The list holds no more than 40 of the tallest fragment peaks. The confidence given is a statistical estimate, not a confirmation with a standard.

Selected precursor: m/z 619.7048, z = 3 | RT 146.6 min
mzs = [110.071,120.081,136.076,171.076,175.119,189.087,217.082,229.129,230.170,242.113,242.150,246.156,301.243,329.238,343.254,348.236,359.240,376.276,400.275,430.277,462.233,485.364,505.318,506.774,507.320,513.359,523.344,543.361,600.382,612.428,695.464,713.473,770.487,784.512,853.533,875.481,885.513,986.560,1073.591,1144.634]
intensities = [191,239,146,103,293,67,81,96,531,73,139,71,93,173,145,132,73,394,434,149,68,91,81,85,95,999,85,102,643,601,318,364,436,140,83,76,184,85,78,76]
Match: [TMT6plex]-VALVTASTDGIGLAIAR, probability 0.99
Chemical formula: C79[13C]4H146N21[15N]O25; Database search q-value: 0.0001; Residues the ladder does not order: none
Assigned peaks: y1+ = 175.119, y2+ = 246.156, y3+ = 359.240, y4+ = 430.277, y5+ = 543.361, y6+ = 600.382, y8+ = 770.487, y9+ = 885.513, y10+ = 986.560, y11+ = 1073.591, b1+ = 329.238, b2+ = 400.275, b3+ = 513.359, b4+ = 612.428, b5+ = 713.473, b6+ = 784.512, b10+ = 1144.634, y2-NH3+ = 229.129, b5-H2O+ = 695.464, b7-H2O+ = 853.533, a1+ = 301.243, a3+ = 485.364, ST-H2O internal = 171.076, ST internal = 189.087, TD internal = 217.082, GLA internal = 242.150, cleaved tag = 230.170

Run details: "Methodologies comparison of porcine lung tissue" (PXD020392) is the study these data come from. Sample organism: Sus scrofa domesticus. Conditions of this sample: material: lung tissue; tmt mix: control and hydrogen sulfide inhalation lung samples; fraction: fraction 4. Protein cleavage by trypsin. Mass spectrometer Orbitrap Fusion Lumos, fragmentation HCD.